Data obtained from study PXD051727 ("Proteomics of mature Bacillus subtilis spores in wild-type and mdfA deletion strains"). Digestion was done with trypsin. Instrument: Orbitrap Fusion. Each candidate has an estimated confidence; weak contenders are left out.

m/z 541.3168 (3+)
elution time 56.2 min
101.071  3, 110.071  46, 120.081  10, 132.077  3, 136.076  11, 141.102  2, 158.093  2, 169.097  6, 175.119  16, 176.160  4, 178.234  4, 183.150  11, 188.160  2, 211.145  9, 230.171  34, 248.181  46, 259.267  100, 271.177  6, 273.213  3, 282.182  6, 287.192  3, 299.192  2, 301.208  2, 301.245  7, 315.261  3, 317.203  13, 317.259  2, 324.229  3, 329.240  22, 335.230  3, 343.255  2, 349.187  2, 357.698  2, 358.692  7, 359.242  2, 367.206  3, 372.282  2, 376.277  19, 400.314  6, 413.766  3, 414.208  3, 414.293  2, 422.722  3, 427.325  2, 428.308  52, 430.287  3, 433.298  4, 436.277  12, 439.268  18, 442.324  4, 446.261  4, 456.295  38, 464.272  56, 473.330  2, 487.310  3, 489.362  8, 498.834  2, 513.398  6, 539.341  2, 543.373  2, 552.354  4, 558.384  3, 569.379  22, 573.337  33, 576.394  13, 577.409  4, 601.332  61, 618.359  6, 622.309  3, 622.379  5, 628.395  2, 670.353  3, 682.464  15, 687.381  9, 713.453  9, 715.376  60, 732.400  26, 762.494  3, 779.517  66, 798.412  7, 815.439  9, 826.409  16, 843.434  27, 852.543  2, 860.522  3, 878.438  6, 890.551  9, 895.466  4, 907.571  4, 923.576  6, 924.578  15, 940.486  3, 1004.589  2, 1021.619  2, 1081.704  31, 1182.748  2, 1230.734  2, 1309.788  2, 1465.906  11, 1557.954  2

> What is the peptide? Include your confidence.
(tmt)-SFHNQPILPAIR (99%)

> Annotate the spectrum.
175.119 is y1; 359.242 is y3; 456.295 is y4; 569.379 is y5; 682.464 is y6; 779.517 is y7; 907.571 is y8; 1021.619 is y9; 317.203 is b1; 464.272 is b2; 601.332 is b3; 715.376 is b4; 843.434 is b5; 940.486 is b6; 158.093 is y1-NH3; 271.177 is y2-NH3; 439.268 is y4-NH3; 552.354 is y5-NH3; 762.494 is y7-NH3; 890.551 is y8-NH3; 1004.589 is y9-NH3; 446.261 is b2-H2O; 349.187 is b4-H2O++; 826.409 is b5-NH3; 436.277 is a2; 573.337 is a3; 687.381 is a4; 815.439 is a5; 141.102 is internal-PA-CO; 169.097 is internal-PA; 183.150 is internal-PI-CO; 211.145 is internal-PI; 282.182 is internal-LPA; 324.229 is internal-PIL; 101.071 is imm. Q; 110.071 is imm. H; 120.081 is imm. F; 230.171 is tag ion

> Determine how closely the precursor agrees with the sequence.
The calculated value is m/z 541.3174, and the resulting error is -1.1 ppm.

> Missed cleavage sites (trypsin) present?
The peptide contains none.

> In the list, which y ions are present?
y1, y3, y4, y5, y6, y7, y8 and y9.

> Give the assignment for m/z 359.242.
For m/z 359.242, the assignment is y3: the last 3 residues (AIR), charge 1+.